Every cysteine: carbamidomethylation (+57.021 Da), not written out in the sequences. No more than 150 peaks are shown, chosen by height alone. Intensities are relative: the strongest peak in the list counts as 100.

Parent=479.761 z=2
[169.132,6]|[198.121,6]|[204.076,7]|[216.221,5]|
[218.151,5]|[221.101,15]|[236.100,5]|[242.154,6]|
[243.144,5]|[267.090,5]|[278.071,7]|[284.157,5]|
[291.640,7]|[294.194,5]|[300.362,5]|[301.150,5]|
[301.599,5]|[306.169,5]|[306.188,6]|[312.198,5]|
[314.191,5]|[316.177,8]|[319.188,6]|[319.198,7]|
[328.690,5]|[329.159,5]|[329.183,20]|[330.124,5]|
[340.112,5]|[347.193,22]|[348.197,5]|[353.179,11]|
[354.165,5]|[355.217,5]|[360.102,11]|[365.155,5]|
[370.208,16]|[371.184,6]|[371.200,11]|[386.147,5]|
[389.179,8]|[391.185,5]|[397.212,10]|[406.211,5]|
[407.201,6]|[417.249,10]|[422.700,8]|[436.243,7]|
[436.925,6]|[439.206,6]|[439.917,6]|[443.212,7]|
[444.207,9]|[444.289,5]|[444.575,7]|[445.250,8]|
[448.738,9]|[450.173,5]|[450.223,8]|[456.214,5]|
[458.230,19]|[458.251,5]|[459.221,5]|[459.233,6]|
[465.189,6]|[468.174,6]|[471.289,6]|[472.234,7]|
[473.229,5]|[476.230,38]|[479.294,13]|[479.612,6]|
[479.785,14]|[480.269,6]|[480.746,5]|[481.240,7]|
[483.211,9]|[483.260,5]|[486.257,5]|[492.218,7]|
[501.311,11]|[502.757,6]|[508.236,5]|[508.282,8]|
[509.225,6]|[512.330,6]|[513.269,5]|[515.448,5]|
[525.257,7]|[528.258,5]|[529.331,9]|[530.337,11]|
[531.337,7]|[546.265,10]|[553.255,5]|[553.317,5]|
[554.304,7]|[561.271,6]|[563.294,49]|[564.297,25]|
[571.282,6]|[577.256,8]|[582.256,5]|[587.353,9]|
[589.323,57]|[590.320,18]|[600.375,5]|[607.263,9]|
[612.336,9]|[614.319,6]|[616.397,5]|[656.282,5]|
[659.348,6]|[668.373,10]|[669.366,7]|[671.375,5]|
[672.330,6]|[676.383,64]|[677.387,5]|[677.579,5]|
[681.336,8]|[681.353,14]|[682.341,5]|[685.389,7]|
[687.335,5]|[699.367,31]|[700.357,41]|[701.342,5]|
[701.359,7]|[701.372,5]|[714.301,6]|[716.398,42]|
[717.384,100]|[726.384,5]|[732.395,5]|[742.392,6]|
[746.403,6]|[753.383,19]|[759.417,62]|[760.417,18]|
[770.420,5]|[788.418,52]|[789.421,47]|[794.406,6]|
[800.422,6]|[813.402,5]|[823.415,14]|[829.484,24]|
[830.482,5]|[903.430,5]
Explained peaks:
218.151: y2
347.193: y3
589.323: y5
717.384: y6
242.154: b2
370.208: b3
612.336: b5
329.183: y3-H2O
699.367: y6-H2O
700.357: y6-NH3
353.179: b3-NH3
794.406: b7-H2O
443.212: internal-EIEA
348.197: y3+i
701.359: y6-NH3+i
Leading candidate: IQQEIEAK
Confidence in the match: fairly high, 85%
Alternative assignments: anything else (very low, 15%)
Modifications: none
Calculated mass: 957.5131 Da
Cleavages seen: 4 of 7
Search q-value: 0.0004
Source protein: StAR-related lipid transfer protein 13 (STARD13, Q9Y3M8)

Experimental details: Organism of origin: Homo sapiens. Cleaved with trypsin.